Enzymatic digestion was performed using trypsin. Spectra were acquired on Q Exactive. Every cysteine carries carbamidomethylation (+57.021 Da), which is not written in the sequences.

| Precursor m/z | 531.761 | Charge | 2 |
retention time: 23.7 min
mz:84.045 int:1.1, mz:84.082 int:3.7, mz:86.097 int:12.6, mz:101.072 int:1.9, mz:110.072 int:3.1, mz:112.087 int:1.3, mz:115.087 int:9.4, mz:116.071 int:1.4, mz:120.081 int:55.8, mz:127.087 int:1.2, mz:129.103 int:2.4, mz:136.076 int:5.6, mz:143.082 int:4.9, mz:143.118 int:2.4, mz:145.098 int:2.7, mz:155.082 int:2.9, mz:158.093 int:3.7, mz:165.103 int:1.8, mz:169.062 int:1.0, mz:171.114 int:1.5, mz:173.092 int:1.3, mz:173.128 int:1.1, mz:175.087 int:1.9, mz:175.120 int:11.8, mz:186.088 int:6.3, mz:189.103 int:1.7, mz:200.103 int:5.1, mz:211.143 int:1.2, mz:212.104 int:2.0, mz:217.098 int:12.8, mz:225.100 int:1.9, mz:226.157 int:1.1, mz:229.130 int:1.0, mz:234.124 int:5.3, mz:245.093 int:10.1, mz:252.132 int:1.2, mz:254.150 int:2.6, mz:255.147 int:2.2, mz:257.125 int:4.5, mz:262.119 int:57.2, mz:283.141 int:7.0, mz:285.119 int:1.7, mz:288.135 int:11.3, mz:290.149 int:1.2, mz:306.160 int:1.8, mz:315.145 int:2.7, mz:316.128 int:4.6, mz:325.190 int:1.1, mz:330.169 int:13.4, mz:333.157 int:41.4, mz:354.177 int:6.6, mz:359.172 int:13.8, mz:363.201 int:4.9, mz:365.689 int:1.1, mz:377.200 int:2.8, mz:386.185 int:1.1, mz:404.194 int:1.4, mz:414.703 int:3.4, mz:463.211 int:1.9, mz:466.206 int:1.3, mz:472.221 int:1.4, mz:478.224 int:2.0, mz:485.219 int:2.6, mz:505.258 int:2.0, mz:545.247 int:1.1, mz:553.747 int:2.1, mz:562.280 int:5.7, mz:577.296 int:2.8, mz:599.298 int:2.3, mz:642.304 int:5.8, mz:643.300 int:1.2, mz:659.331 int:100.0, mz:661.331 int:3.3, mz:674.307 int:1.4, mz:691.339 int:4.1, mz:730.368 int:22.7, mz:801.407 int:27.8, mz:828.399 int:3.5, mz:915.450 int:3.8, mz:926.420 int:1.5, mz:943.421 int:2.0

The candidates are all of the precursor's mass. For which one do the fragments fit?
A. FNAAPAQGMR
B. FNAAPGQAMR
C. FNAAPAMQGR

Answer: B, FNAAPGQAMR. How many b and y ions match? 12 for A, 14 for B and 11 for C.

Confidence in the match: very high, 99%
Fragment assignments: y6 at 659.331 | b2 at 262.119 | imm(F) at 120.081 | b3 at 333.157 | y8 at 801.407 | y7 at 730.368 | y6(2+) at 330.169 | y1 at 175.120 | b2-NH3 at 245.093 | internal AA-CO at 115.087 | internal PGQ at 283.141 | internal NAAP at 354.177 | internal NA at 186.088 | y6-NH3 at 642.304 | y5 at 562.280 | a2 at 234.124 | internal QA at 200.103 | internal AA at 143.082 | b3-NH3 at 316.128 | internal NAA at 257.125 | y9 at 915.450 | y1-NH3 at 158.093 | internal PG at 155.082 | y3 at 377.200 | b3-H2O at 315.145 | internal PGQAM at 485.219 | y4 at 505.258 | imm(Q) at 101.072 | y2 at 306.160 | b4 at 404.194 | imm(R-NH3) at 112.087 | internal PG-CO at 127.087 | b4-H2O at 386.185 | y5-NH3 at 545.247 | imm(Q-NH3) at 84.045 | y7(2+) at 365.689